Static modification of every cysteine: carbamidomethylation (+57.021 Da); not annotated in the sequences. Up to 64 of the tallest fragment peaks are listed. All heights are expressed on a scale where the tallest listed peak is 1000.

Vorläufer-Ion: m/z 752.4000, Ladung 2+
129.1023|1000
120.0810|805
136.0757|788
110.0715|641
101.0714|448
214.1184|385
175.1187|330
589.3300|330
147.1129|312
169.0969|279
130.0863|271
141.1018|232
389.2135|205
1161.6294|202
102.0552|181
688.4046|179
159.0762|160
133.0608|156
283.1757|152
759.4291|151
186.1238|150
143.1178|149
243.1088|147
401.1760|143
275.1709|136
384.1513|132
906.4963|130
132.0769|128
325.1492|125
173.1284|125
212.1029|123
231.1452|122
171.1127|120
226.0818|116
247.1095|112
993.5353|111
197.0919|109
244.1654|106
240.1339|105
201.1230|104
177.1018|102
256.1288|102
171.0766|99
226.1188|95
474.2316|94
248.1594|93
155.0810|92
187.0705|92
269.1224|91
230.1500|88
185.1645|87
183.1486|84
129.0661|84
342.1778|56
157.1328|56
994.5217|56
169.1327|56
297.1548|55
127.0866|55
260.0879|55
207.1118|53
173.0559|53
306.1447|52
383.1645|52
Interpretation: VNQPASFAVSLNGAK as its M+1 isotope
Conf.: fairly high, 90%
Elemental formula: C66H107N19O21
Theoretical neutral mass: 1501.7889 Da
Intensity explained: 49%
Bond coverage: 10 of 14
Taxon: Homo sapiens
Measured neutral mass: 1502.785 Da (M+1 peak)
Order not shown by the fragments: V1-N2, P4-A5, S10-L11, G13-A14
Ion assignments:
129.1023|1000 y1-H2O
120.0810|805 F immonium
136.0757|788 ?
110.0715|641 ?
101.0714|448 Q immonium
214.1184|385 b2
175.1187|330 ?
589.3300|330 y6
147.1129|312 y1
169.0969|279 ?
130.0863|271 y1-NH3
141.1018|232 ?
389.2135|205 y4
1161.6294|202 y12
102.0552|181 ?
688.4046|179 y7
159.0762|160 ?
133.0608|156 ?
283.1757|152 ?
759.4291|151 y8
186.1238|150 a2
143.1178|149 ?
243.1088|147 internal NGA
401.1760|143 ?
275.1709|136 y3
384.1513|132 ?
906.4963|130 y9
132.0769|128 ?
325.1492|125 b3-NH3
173.1284|125 ?
212.1029|123 ?
231.1452|122 ?
171.1127|120 ?
226.0818|116 ?
247.1095|112 ?
993.5353|111 y10
197.0919|109 b2-NH3
244.1654|106 ?
240.1339|105 ?
201.1230|104 y2-NH3
177.1018|102 ?
256.1288|102 internal PAS
171.0766|99 ?
226.1188|95 ?
474.2316|94 internal PASFA
248.1594|93 ?
155.0810|92 ?
187.0705|92 ?
269.1224|91 ?
230.1500|88 ?
185.1645|87 ?
183.1486|84 ?
129.0661|84 ?
342.1778|56 b3
157.1328|56 ?
994.5217|56 ?
169.1327|56 ?
297.1548|55 internal QPA
127.0866|55 ?
260.0879|55 ?
207.1118|53 ?
173.0559|53 ?
306.1447|52 internal ASF
383.1645|52 ?

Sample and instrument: organism=Homo sapiens. The sample: material: fibroblast cells; treatment: interleukin 1-beta; extract: nuclear protein fraction; method: data-dependent LC-MS/MS, Q Exactive, label-free. The protease here was trypsin. Tandem mass spectra were obtained by HCD.